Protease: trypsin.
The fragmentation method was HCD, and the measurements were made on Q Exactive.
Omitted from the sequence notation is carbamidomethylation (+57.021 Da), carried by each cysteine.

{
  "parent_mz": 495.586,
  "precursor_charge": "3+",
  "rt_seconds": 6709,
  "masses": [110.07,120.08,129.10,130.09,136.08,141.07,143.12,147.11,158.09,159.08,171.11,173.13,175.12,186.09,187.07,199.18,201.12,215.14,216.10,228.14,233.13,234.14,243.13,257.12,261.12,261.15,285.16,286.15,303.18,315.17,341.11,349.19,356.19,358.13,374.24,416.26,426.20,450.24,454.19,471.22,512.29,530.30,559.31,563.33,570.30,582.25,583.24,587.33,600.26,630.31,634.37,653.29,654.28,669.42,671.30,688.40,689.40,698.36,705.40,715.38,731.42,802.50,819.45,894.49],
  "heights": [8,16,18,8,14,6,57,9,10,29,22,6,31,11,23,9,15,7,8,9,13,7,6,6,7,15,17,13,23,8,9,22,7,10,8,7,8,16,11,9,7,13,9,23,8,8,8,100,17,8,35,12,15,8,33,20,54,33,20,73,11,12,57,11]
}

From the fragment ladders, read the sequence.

Precursor at m/z 495.586 and 3+, hence neutral mass 1483.736 Da.

y series, reading in from the C-terminus, initial value water plus a proton (19.018):
y1 175.12: +156.10 = R
y2 303.18: +128.06 = Q
y3 416.26: +113.08 = L/I
y4 530.30: +114.04 = N
y5 587.33: +57.03 = G
y6 715.38: +128.05 = Q
Interval from the last y ion to the full peptide (MH+): 769.36 = a stretch that the mass alone does not identify

From the N-terminus, the b series, with one proton (1.007) as its origin:
b ion 471.22: +470.21 = a stretch that the mass alone does not identify
b ion 600.26: +129.04 = E
b ion 671.30: +71.04 = A

Given the precursor mass, the b ion at 671.30 and the y ion at 715.38 break bonds that are 99.07 apart: V

What the steps support is <gap 470.21>EAVQGNLQR; they leave the rest open. Any L could be I.

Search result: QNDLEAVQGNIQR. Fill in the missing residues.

- QNDL: calculated 470.213, observed 470.21
Whole peptide: calculated 1483.738 Da, measured 1483.736.

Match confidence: 99%
Peak identities:
| m/z | ion |
|---|---|
| 158.09 | y1-NH3 |
| 175.12 | y1 |
| 285.16 | VQG internal |
| 286.15 | y2-NH3 |
| 303.18 | y2 |
| 341.11 | b3-NH3 |
| 356.19 | NIQ internal |
| 416.26 | y3 |
| 454.19 | b4-NH3 |
| 471.22 | b4 |
| 512.29 | y4-H2O |
| 530.30 | y4 |
| 570.30 | y5-NH3 |
| 582.25 | b5-H2O |
| 583.24 | b5-NH3 |
| 587.33 | y5 |
| 600.26 | b5 |
| 653.29 | b6-H2O |
| 654.28 | b6-NH3 |
| 671.30 | b6 |
| 698.36 | y6-NH3 |
| 715.38 | y6 |